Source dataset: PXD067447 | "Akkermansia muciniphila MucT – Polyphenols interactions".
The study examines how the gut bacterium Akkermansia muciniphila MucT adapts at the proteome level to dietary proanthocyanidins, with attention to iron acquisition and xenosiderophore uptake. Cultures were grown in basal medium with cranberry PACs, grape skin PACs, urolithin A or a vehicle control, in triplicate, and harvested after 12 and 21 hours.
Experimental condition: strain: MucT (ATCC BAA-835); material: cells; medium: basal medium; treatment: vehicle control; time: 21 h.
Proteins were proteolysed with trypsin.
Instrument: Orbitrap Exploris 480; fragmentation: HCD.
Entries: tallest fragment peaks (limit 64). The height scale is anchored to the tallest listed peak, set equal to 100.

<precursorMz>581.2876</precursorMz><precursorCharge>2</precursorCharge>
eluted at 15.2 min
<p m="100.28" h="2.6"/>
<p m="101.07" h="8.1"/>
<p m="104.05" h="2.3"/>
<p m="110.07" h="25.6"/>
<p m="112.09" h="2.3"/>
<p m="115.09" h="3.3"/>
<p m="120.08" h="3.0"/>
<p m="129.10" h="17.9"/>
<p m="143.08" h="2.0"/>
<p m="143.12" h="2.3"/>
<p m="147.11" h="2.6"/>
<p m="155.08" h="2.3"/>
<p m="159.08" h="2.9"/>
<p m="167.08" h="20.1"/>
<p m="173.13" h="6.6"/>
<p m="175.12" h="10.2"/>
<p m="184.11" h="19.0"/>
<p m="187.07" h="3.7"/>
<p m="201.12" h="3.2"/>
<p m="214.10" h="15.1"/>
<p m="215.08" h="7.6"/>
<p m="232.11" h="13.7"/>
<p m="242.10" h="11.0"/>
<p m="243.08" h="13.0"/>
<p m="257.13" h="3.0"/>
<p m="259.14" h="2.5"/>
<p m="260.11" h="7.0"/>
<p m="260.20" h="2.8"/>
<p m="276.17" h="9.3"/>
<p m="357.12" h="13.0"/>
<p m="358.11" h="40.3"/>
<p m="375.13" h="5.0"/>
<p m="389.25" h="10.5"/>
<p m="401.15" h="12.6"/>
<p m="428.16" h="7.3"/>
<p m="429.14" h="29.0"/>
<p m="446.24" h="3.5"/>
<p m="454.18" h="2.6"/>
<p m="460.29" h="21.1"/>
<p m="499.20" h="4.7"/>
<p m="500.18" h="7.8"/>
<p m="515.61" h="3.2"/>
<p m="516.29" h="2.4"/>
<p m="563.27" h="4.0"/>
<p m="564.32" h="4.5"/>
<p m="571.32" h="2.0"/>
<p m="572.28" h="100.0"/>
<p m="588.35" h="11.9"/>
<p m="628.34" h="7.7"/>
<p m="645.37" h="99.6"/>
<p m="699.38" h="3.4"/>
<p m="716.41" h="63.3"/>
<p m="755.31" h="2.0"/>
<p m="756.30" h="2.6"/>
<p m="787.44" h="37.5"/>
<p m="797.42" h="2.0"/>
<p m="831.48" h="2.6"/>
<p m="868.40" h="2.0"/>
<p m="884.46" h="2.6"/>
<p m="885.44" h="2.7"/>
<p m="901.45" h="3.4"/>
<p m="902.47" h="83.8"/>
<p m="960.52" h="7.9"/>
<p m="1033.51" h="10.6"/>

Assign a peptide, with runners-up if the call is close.
QMDAAGQALTR (confident)

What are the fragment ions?
ion	m/z
a1	101.07
M immonium	104.05
R-NH3 immonium	112.09
internal-AA-CO	115.09
internal-AA	143.08
internal-DA-CO	159.08
y1	175.12
internal-DA	187.07
a2	232.11
b2-H2O	242.10
b2-NH3	243.08
internal-AGQ	257.13
y2-NH3	259.14
b2	260.11
y2	276.17
b3-H2O	357.12
b3-NH3	358.11
b3	375.13
y3	389.25
b4-H2O	428.16
b4-NH3	429.14
y4	460.29
b5-H2O	499.20
b5-NH3	500.18
y5-NH3	571.32
p-H2O++	572.28
y5	588.35
y6-NH3	628.34
y6	645.37
y7-NH3	699.38
y7	716.41
b8-H2O	755.31
b8-NH3	756.30
y8	787.44
b9-H2O	868.40
y9-H2O	884.46
y9-NH3	885.44
y9	902.47
y10	1033.51